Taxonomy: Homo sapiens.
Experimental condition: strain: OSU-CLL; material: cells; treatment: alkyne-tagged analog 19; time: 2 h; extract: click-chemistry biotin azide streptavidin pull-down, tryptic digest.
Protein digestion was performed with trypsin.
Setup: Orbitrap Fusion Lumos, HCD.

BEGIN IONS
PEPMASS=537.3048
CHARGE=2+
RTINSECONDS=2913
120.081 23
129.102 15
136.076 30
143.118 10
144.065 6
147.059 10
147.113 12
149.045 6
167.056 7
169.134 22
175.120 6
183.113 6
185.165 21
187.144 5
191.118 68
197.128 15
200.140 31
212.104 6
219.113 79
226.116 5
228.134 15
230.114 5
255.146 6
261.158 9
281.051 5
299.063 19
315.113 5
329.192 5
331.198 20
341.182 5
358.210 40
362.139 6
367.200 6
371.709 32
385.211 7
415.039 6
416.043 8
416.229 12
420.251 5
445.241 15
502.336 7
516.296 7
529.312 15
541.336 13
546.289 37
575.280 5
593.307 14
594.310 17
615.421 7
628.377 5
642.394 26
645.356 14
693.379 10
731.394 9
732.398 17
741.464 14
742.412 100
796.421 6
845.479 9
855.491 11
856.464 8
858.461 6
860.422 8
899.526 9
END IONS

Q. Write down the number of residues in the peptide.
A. It contains 10 residues.

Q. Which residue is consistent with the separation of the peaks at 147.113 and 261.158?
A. The gap is 114.045, which matches asparagine (N), residue mass 114.043.

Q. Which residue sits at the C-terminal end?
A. Lysine, symbol K.

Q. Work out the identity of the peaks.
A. 147.113 -> y1, 261.158 -> y2, 358.210 -> y3, 445.241 -> y4, 546.289 -> y5, 645.356 -> y6, 742.412 -> y7, 371.709 -> y7²⁺, 855.491 -> y8, 219.113 -> b2, 129.102 -> y1-H2O, 341.182 -> y3-NH3, 191.118 -> a2, 169.134 -> int. PV-CO, 197.128 -> int. PV, 212.104 -> int. PN, 385.211 -> int. PVTS, 120.081 -> immonium F

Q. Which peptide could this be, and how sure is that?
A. AFLPVTSPNK (confidence 0.99)

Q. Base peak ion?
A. It is y7 at m/z 742.412: the last 7 residues (PVTSPNK), charge 1+.